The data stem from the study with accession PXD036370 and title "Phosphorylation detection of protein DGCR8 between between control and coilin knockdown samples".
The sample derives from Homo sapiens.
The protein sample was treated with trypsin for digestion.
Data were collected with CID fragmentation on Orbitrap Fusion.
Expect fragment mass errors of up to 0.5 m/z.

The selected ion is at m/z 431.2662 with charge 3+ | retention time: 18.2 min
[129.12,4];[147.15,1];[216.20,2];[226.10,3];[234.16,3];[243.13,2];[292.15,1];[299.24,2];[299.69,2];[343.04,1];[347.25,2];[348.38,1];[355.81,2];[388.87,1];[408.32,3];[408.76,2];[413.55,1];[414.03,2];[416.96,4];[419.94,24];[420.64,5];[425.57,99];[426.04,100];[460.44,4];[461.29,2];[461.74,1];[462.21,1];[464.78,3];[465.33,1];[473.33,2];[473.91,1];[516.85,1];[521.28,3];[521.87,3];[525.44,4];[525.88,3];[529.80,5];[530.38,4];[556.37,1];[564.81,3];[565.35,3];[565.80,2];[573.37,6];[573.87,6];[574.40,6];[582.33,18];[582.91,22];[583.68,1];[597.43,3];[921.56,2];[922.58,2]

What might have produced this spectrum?
1. KNKPNLHILSK - 99%

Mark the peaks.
[(129.12, "y1-H2O"), (226.10, "b2-NH3"), (234.16, "y2"), (347.25, "y3"), (416.96, "b7++"), (425.57, "prec-H2O+++"), (460.44, "y4"), (473.33, "b8++"), (525.44, "y9++"), (529.80, "b9++"), (582.33, "b5 or y10++"), (597.43, "y5"), (921.56, "y8")]

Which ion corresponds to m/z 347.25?
m/z 347.25 is assigned as y3, that is, the last 3 residues (LSK), charge 1+.

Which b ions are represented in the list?
b7, b8 and b9.

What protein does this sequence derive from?
Microprocessor complex subunit DGCR8 (DGCR8, Q8WYQ5), residues 724 to 734.

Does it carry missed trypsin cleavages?
1: after K1.